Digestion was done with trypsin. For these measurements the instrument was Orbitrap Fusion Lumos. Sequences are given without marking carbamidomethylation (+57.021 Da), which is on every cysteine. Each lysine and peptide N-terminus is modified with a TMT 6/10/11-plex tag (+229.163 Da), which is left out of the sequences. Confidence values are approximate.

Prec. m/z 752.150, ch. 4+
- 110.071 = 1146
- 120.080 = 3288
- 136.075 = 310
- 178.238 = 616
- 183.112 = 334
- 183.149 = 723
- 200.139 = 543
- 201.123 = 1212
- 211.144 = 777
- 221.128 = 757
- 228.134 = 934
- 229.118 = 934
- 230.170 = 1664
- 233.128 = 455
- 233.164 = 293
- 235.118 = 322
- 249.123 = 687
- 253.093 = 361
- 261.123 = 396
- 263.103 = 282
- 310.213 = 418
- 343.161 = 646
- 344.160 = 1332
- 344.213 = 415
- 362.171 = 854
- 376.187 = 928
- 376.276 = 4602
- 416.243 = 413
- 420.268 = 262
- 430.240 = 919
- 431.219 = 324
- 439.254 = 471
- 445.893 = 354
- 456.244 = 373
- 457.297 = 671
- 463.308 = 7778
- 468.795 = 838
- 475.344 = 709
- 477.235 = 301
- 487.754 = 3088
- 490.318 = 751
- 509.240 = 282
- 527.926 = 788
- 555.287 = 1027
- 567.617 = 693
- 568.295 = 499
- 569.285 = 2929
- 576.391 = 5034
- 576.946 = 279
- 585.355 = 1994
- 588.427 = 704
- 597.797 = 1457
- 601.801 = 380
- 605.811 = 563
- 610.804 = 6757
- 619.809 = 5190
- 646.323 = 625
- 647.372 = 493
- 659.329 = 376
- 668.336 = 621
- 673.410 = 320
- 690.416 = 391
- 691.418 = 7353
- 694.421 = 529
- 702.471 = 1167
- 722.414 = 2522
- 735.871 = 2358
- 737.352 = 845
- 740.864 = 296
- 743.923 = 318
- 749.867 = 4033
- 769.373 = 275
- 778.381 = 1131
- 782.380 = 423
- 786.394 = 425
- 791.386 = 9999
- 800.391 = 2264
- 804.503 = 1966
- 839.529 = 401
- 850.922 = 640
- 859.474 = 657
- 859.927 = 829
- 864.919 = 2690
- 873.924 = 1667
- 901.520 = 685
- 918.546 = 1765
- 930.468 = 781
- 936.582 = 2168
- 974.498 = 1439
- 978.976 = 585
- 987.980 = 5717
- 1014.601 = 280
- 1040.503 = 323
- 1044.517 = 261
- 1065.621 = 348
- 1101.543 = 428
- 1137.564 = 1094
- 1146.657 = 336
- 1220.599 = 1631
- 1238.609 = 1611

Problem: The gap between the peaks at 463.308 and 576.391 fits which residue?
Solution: Subtraction gives 113.083, which matches the residue mass of leucine or isoleucine (L/I) (113.084).

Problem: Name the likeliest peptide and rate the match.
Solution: NLQHHDYTPYTFLDLNLDLSK
Confidence: almost certain, 99%

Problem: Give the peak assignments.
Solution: 110.07 immonium H | 120.08 immonium F | 136.08 immonium Y | 183.11 internal LS-H2O | 200.14 internal LN-CO | 201.12 internal LS | 221.13 internal TF-CO | 228.13 internal LN | 229.12 internal LD | 230.17 tag ion | 233.13 internal PY-CO | 249.12 internal TF | 253.09 internal HD | 261.12 internal PY | 343.16 internal DLN | 344.16 internal YTP-H2O | 344.21 b1 | 362.17 internal YTP | 376.19 internal FLD | 376.28 y1 | 430.24 b5++ | 445.89 b9+++ | 456.24 internal LDLN | 457.30 b2 | 463.31 y2 | 477.24 internal TFLD | 487.75 b6++ | 509.24 internal PYTF | 569.29 b7++ | 576.39 y3 | 585.36 b3 | 610.80 b8-H2O++ | 619.81 b8++ | 659.33 b9-H2O++ | 668.34 b9++ | 673.41 y4-H2O | 691.42 y4 | 694.42 a4 | 722.41 b4 | 737.35 internal PYTFLD | 740.86 b10-H2O++ | 749.87 b10++ | 791.39 b11-H2O++ | 800.39 b11++ | 804.50 y5 | 859.47 b5 | 864.92 b12-H2O++ | 873.92 b12++ | 901.52 y6-NH3 | 918.55 y6 | 930.47 b13++ | 974.50 b6 | 978.98 b14-H2O++ | 987.98 b14++ | 1014.60 y7-NH3 | 1044.52 b15++ | 1101.54 b16++ | 1137.56 b7 | 1146.66 y8 | 1220.60 b8-H2O | 1238.61 b8

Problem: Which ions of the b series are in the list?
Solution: b1, b2, b3, b4, b5, b6, b7, b8, b9, b10, b11, b12, b13, b14, b15 and b16.

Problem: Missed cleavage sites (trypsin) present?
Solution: Zero.